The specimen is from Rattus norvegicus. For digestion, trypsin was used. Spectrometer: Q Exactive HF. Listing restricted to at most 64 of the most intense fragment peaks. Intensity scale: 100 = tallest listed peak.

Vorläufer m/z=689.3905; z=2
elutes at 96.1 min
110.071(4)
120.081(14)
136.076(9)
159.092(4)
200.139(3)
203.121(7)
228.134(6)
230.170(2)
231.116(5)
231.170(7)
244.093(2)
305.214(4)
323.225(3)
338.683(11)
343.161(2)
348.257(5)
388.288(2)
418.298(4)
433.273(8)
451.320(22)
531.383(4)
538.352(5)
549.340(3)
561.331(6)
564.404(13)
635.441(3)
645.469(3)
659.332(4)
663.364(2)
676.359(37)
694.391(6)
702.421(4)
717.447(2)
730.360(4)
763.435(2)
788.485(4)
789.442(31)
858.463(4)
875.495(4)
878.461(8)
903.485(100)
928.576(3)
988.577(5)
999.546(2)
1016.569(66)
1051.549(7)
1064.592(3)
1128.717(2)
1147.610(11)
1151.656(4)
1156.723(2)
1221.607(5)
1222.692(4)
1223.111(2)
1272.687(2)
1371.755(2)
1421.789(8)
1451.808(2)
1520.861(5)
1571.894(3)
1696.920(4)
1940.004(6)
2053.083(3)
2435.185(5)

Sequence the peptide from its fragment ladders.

The precursor has m/z 689.3905 and charge 2+, which gives a neutral mass of 1376.766 Da.

The b series is read from the N-terminus and starts from a proton (1.007):
b1 433.273: +432.266 = Q with the terminal +304.21
b2 561.331: +128.058 = Q
b3 676.359: +115.028 = D
b4 789.442: +113.083 = L/I
b5 903.485: +114.043 = N
b6 1016.569: +113.084 = L/I
b7 1147.610: +131.041 = M
From the end of the b ladder to the whole peptide (MH+, less water): 212.15 = possibly L/I + V (order not shown)

That gives [TMTpro]-QQDLNLM<gap 212.15>; these steps do not settle the rest. I and L are not distinguished.

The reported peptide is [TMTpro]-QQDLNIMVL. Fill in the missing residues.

- VL: calculated 212.152, observed 212.15
Whole peptide: calculated 1376.766 Da, measured 1376.766.

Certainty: 99%
Annotated peaks: int. LN-CO (200.139) | int. MV-CO (203.121) | int. LN (228.134) | int. MV (231.116) | y2 (231.170) | int. QD (244.093) | intact tag (305.214) | int. DLN (343.161) | b1 (433.273) | b2 (561.331) | b3-NH3 (659.332) | b3 (676.359) | y6 (702.421) | b4 (789.442) | a5 (875.495) | b5 (903.485) | a6 (988.577) | b6-NH3 (999.546) | b6 (1016.569) | b7 (1147.610)